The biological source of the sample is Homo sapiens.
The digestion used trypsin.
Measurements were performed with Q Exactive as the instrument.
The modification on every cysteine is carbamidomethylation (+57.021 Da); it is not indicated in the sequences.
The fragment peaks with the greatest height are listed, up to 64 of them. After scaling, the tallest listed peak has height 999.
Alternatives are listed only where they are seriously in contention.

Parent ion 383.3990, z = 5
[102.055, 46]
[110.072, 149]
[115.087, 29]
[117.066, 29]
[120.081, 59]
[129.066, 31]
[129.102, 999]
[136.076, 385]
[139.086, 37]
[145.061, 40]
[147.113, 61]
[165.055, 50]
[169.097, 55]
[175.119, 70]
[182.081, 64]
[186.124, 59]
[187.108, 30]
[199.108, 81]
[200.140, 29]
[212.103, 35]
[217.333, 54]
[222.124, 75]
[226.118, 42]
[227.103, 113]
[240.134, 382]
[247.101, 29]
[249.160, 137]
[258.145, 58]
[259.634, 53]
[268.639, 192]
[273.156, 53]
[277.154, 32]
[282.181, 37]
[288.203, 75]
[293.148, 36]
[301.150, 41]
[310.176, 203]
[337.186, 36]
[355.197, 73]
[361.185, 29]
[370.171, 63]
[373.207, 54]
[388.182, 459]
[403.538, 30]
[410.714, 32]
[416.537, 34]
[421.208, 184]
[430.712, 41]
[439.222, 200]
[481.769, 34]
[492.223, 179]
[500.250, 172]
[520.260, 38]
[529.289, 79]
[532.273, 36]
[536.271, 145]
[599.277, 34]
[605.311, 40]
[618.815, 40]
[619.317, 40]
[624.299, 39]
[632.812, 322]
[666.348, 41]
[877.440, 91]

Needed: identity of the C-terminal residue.
It is tyrosine (Y).

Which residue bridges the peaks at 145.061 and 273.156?
It works out to 128.095, which fits lysine (K) (residue mass 128.095).

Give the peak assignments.
y1 +Y = 182.081, y2 +K = 310.176, y3 +E = 439.222, y4 +P = 536.271, y4 2+ = 268.639, b2 +SG = 145.061, b3 +K = 273.156, b4 +D = 388.182, b6 +PN = 599.277, b9 2+ +HFR = 520.260, b12 2+ +PAG = 632.812, y2-NH3 = 293.148, y3-H2O = 421.208, y4-H2O 2+ = 259.634, b4-H2O = 370.171, b12-NH3 2+ = 624.299, a2 = 117.066, internal AG = 129.066, internal PA = 169.097, internal GK = 186.124, internal PE-CO = 199.108, internal PN = 212.103, internal PAG = 226.118, internal PE = 227.103, internal EK-H2O = 240.134, internal EK = 258.145, internal GKD = 301.150, internal PEK-H2O = 337.186, internal PEK = 355.197, immonium E = 102.055, immonium H = 110.072, immonium F = 120.081, immonium Y = 136.076

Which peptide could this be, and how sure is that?
1. SGKDPNHFRPAGLPEKY - 0.99

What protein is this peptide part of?
Serum amyloid A-1 protein (SAA1, P0DJI8), residues 106 to 122.

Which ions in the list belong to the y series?
y1, y2, y3 and y4.

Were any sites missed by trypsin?
It contains 2, located after K3 and K16.